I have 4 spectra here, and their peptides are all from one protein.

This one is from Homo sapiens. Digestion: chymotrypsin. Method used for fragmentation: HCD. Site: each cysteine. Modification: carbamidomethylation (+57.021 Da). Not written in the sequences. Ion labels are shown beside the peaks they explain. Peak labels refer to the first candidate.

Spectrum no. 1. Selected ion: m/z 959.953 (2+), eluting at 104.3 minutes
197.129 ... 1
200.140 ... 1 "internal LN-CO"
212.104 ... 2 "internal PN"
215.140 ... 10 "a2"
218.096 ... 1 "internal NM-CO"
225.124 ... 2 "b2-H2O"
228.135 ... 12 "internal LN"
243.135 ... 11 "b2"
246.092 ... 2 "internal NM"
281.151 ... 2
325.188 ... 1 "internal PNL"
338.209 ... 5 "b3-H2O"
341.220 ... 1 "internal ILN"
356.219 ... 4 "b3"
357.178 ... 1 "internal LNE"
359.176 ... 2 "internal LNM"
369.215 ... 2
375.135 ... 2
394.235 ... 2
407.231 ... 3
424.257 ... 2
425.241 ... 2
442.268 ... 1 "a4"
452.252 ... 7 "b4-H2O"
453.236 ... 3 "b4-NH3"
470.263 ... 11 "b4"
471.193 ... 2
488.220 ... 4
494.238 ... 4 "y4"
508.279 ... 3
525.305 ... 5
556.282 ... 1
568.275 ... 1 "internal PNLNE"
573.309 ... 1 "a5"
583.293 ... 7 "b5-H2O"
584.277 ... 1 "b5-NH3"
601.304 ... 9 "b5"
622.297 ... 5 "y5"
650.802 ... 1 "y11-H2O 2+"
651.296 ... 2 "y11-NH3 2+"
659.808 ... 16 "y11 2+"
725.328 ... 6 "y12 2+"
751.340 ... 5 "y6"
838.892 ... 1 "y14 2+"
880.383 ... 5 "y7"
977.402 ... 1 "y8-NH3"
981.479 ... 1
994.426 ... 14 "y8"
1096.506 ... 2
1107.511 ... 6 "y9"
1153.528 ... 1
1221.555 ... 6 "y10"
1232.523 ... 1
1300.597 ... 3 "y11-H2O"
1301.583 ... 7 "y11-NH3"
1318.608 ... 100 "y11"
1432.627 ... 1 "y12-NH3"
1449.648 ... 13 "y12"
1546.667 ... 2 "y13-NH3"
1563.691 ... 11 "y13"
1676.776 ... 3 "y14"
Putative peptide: EILNMPNLNEEQRN(+0.98)GF, probability 95%

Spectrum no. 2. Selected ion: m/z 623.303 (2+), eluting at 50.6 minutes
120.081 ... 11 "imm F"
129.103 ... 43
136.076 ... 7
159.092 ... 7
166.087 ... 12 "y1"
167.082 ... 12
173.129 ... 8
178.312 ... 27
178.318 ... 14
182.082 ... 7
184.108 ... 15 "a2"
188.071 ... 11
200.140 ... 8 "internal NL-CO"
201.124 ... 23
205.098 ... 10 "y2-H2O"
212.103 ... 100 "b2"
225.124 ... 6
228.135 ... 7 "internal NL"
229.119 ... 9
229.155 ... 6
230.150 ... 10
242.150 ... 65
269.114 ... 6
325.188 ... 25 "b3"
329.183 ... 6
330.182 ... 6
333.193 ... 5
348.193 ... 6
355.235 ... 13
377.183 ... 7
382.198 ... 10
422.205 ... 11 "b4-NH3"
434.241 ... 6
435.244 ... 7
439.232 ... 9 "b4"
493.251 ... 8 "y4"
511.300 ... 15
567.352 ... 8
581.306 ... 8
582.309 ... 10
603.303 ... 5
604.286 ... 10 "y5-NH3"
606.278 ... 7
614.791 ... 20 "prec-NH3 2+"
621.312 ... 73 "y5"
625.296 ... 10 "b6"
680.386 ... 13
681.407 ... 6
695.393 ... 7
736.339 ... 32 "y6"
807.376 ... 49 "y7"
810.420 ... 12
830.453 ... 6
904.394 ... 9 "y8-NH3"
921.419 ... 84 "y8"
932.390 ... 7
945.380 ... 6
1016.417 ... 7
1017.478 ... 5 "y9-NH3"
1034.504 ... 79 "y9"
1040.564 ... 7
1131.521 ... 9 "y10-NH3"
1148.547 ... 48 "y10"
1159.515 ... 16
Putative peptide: PNLNADQRNGF, probability 99%

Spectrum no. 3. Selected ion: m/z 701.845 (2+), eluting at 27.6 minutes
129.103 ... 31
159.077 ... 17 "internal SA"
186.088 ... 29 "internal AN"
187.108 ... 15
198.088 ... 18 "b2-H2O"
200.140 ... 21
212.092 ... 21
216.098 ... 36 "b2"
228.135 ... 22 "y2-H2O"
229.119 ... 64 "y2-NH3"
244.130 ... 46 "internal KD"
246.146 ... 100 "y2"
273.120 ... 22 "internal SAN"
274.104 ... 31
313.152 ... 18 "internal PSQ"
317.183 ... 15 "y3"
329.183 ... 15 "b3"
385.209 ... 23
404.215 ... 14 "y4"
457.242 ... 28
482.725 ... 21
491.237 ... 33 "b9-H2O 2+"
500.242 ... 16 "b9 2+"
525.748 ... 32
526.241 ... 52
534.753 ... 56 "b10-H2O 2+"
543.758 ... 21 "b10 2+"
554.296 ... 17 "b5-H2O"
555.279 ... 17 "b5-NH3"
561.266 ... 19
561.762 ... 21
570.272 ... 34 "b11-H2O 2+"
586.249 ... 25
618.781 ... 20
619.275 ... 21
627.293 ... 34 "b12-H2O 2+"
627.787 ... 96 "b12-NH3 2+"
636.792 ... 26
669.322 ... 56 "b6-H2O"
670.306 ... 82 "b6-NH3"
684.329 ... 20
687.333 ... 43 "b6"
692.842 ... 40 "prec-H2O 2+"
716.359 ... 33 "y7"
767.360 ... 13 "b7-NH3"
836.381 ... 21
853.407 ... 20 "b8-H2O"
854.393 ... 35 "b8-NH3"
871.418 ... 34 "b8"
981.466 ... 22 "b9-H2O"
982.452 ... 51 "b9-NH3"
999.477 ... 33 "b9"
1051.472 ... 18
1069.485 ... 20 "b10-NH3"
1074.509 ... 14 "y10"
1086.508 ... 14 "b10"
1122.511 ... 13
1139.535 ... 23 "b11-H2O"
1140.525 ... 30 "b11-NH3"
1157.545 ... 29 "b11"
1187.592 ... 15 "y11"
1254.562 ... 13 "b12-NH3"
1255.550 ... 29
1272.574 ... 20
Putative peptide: QSLKDDPSQSANL, probability 99%

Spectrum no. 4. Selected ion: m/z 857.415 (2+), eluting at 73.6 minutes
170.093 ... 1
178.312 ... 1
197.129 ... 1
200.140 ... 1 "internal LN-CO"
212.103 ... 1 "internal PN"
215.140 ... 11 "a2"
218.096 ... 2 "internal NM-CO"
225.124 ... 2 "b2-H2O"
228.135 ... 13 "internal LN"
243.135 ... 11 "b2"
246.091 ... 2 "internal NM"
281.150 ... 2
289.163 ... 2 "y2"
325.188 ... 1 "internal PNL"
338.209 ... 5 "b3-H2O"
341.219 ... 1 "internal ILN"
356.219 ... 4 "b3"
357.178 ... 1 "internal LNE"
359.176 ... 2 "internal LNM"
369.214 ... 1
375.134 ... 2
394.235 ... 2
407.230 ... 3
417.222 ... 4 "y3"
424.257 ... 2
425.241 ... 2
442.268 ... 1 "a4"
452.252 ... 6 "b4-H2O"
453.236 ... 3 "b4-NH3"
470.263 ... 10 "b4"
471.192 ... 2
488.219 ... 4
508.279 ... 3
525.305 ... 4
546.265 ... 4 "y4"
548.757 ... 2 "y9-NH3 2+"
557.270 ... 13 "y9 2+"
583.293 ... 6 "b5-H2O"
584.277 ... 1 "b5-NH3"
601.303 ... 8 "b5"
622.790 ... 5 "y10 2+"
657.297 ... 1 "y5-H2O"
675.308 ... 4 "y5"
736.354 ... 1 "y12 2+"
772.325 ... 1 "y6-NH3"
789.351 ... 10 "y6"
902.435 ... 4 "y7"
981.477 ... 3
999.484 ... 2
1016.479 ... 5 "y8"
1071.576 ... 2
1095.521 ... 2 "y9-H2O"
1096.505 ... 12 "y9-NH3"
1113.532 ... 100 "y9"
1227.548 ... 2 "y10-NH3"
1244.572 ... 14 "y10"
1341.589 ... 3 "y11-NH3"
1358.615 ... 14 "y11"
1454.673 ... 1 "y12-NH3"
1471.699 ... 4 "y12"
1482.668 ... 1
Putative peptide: EILNMPNLNEEQRN, probability 99%

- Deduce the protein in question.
  Immunoglobulin G-binding protein A (spa, P38507, Staphylococcus aureus).

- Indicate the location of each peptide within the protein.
  PNLNADQRNGF (54-64), EILNMPNLNEEQRN (110-123), EILNMPNLNEEQRNGF (110-125), QSLKDDPSQSANL (185-197).

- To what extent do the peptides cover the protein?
  In residues: 40 of 508, or 8%.